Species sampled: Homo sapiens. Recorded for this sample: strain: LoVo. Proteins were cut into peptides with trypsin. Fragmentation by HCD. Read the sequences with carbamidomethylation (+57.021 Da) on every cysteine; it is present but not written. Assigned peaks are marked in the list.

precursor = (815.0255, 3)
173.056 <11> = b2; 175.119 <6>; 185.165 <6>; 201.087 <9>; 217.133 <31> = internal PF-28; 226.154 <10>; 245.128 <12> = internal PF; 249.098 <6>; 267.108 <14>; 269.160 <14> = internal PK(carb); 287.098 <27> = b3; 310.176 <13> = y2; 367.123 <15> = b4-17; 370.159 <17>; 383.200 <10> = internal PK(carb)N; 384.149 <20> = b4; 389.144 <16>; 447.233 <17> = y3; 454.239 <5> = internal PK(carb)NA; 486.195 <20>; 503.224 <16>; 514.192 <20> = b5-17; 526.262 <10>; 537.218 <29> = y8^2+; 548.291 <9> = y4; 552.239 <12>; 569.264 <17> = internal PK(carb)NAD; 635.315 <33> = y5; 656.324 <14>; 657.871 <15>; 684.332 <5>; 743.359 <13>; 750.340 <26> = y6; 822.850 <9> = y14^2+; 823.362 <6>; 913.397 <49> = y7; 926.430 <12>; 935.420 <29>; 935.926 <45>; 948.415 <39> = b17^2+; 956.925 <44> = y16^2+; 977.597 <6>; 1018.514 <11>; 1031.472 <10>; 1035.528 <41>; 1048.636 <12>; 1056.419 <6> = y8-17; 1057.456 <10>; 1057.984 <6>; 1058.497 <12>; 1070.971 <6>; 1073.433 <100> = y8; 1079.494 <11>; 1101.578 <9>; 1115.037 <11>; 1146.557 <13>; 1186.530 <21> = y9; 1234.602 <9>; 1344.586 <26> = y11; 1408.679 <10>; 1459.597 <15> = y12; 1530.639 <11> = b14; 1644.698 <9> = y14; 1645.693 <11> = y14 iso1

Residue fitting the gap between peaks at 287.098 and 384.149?
Here the gap is 97.051, a match for proline (P) with its residue mass of 97.053.

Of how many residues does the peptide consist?
A total of 21 residues.

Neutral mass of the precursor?
First m/z − 1.00728, then × 3: 2442.055 Da.

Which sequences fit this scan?
GDNPFPK(carb)NADGTICYDSTHYK - confident, 98%

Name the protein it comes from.
Aldo-keto reductase family 1 member A1 (AKR1A1, P14550), residues 121 to 141.